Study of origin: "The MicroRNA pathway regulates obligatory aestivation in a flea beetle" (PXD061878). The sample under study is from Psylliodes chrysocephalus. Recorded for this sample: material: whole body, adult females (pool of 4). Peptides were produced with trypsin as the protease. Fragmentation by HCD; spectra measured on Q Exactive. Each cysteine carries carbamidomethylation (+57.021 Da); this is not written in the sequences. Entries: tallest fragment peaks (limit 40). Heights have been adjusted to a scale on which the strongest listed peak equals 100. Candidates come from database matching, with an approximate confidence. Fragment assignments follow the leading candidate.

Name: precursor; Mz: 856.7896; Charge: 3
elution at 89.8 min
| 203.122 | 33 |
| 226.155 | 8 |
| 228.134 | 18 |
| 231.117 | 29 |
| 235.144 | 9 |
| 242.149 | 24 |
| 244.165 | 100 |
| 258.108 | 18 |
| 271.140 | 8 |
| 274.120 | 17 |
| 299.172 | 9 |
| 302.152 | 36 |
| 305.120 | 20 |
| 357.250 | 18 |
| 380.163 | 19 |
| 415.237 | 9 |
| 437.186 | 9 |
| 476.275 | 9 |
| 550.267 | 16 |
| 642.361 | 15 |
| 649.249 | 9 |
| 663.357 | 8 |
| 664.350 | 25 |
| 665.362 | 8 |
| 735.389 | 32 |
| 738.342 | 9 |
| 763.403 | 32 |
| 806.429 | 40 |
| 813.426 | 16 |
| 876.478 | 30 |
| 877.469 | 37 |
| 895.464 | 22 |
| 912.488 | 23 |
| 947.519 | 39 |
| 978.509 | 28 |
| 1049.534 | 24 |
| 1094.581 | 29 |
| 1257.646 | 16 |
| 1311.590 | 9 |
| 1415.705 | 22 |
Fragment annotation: 244.165 -> y2+, 357.250 -> y3+, 763.403 -> y6+, 876.478 -> y7+, 947.519 -> y8+, 1094.581 -> y9+, 1257.646 -> y10+, 1415.705 -> y12+, 231.117 -> b2+, 302.152 -> b3+, 415.237 -> b4+, 642.361 -> b6+, 813.426 -> b8+, 912.488 -> b9+, 226.155 -> y2-H2O+, 895.464 -> b9-NH3+, 203.122 -> a2+, 228.134 -> int(IN), 242.149 -> int(IQ), 271.140 -> int(NGV), 299.172 -> int(AIN)
Peptide candidates:
  MVAINLNGVIQGTYFALNEYLPK 99%
Modified residues: none
Chemical formula: C119H186N28O33S
Backbone bonds with an ion: 14 of 22
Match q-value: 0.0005
Protein: Alcohol dehydrogenase (PSYICH_LOCUS13009, A0A9P0GIU0)
Position in protein: 104-126
Observed mass: 2567.347 Da